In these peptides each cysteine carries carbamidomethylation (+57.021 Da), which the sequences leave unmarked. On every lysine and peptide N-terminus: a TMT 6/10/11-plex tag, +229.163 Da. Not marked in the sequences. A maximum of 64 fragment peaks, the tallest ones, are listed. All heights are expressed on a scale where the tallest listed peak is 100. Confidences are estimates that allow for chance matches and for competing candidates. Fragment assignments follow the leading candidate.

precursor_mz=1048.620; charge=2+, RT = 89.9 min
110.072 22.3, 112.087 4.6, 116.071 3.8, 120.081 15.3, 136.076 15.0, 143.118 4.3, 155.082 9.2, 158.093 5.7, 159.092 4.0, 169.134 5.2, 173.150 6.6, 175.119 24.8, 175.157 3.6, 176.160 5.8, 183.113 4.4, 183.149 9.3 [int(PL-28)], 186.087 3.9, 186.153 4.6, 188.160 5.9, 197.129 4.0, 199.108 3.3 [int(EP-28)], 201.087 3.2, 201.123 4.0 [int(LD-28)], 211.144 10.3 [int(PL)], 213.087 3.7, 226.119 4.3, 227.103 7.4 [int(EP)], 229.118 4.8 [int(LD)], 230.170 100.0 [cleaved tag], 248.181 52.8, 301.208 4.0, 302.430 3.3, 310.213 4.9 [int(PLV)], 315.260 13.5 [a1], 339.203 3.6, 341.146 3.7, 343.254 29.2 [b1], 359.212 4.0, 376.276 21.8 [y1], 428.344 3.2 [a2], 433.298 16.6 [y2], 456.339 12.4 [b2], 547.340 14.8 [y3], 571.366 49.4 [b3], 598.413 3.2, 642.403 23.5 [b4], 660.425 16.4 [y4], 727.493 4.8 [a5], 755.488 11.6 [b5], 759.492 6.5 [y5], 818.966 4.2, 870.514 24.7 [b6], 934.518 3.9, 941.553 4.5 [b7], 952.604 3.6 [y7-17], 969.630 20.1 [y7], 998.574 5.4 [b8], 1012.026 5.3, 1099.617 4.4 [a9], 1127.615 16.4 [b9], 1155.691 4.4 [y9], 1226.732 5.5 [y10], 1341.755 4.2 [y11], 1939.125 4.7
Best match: LLDAIDAGEPLVLNGK
Estimated probability: 99%
Bonds covered: 14 of 15
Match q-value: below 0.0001
Source protein: Photosystem I P700 chlorophyll a apoprotein A1 (psaA, Q31LJ0)
Position in protein: 226-241

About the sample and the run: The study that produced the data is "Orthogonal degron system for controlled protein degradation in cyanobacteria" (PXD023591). The sample material stems from Synechococcus elongatus PCC 7942 = FACHB-805. Protease: trypsin.